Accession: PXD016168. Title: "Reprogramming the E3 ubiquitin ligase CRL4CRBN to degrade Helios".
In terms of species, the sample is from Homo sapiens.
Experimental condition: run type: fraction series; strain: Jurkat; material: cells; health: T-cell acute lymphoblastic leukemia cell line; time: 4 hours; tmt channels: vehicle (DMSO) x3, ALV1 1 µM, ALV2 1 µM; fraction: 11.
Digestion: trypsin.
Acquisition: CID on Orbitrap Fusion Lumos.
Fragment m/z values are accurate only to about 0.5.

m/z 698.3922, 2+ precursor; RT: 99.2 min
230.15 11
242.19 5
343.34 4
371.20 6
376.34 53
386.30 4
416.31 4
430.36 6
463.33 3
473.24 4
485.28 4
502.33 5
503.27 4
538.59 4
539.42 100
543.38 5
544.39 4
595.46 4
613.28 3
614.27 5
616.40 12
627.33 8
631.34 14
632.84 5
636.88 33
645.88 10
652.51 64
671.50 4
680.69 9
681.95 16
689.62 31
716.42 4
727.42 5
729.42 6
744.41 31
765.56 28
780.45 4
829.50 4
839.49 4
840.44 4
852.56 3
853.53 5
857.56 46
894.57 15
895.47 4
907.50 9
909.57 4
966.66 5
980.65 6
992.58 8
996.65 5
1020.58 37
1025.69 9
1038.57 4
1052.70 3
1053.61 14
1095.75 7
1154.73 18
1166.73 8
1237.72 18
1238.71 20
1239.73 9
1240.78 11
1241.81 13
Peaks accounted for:
| m/z | ion |
|---|---|
| 376.34 | y1 |
| 539.42 | y2 |
| 652.51 | y3 |
| 765.56 | y4 |
| 894.57 | y5 |
| 1025.69 | y6 |
| 1154.73 | y7 |
| 242.19 | b2 |
| 371.20 | b3 |
| 502.33 | b4 |
| 631.34 | b5 |
| 744.41 | b6 |
| 857.56 | b7 |
| 1020.58 | b8 |
| 485.28 | b4-NH3 |
| 613.28 | b5-H2O |
| 614.27 | b5-NH3 |
| 727.42 | b6-NH3 |
| 839.49 | b7-H2O |
| 840.44 | b7-NH3 |
| 343.34 | a3 |
| 716.42 | a6 |
| 829.50 | a7 |
| 992.58 | a8 |
| 689.62 | p-H2O^2 |
| 895.47 | y5+i |
Best hit: LQEMEILYK(tmt) (secure)
Molecular formula: C61[13C]4H107N12[15N]O18S
Cleavages seen: 7 of 8
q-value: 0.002
From protein: Kinesin-like protein KIF1B (KIF1B, O60333)
Position in protein: 682-690
Species: Homo sapiens
Stretches of unproven order: L1-Q2